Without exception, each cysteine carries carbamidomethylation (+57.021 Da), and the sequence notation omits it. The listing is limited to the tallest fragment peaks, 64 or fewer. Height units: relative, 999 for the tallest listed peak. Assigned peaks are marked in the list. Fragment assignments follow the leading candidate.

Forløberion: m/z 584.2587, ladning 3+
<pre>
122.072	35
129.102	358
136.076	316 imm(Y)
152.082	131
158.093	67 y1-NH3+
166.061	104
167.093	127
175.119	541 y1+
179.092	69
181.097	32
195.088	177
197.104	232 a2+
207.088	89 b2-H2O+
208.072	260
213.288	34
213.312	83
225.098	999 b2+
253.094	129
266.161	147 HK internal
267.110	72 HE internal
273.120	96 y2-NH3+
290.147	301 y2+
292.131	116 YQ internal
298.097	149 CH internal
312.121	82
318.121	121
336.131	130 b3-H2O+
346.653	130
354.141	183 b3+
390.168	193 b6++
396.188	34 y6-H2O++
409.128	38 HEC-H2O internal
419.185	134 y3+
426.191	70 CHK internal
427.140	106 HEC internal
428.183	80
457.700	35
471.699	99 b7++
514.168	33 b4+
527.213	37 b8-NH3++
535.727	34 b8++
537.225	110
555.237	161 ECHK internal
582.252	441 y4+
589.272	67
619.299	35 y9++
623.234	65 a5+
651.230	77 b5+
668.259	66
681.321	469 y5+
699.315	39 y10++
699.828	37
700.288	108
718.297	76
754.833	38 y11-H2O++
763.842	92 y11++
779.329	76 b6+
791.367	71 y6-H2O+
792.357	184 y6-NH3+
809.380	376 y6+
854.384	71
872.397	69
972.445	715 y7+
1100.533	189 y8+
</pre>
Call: SHECHKYQVYEDR - 99%
PTMs: only the fixed ones; Share of listed intensity explained: 74%; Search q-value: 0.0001; Taxon: Dreissena polymorpha; Measured neutral mass: 1749.754 Da

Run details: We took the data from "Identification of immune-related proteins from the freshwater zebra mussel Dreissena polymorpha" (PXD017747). Sample origin: Dreissena polymorpha. The sample was digested using trypsin. The instrument in this experiment was Q Exactive HF.